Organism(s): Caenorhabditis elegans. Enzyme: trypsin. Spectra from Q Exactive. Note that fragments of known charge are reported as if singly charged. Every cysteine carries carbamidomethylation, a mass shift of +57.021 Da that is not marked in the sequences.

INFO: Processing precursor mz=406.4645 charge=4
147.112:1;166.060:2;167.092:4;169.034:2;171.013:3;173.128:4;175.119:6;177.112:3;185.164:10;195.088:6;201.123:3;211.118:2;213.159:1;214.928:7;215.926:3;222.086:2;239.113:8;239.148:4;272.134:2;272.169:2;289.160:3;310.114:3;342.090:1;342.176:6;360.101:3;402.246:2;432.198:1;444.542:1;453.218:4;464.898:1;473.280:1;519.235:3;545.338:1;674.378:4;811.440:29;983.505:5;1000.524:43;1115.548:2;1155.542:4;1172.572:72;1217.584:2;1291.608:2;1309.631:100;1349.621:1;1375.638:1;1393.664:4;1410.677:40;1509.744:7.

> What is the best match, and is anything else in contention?
LVTHGDNREQALNR (confident)

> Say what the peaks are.
* 167.09 = int(HG-CO)
* 173.13 = int(VT-CO)
* 175.12 = y1
* 185.16 = a2
* 195.09 = int(HG)
* 201.12 = int(VT)
* 211.12 = int(TH-CO)
* 213.16 = b2
* 239.11 = int(TH)
* 272.13 = y2-NH3
* 289.16 = y2
* 310.11 = int(HGD)
* 402.25 = y3
* 473.28 = y4
* 983.51 = y8-NH3
* 1000.52 = y8
* 1115.55 = y9
* 1155.54 = y10-NH3
* 1172.57 = y10
* 1291.61 = y11-H2O
* 1309.63 = y11
* 1410.68 = y12
* 1509.74 = y13

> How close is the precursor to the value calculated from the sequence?
The m/z should be 406.4644 in theory, so the error is +0.3 ppm.

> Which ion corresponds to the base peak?
m/z: 1309.631 | Ion: y11 | Description: the last 11 residues (HGDNREQALNR), charge 1+

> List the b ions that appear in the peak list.
b2.

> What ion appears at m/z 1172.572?
m/z 1172.572 is assigned as y10, that is, the last 10 residues (GDNREQALNR), charge 1+.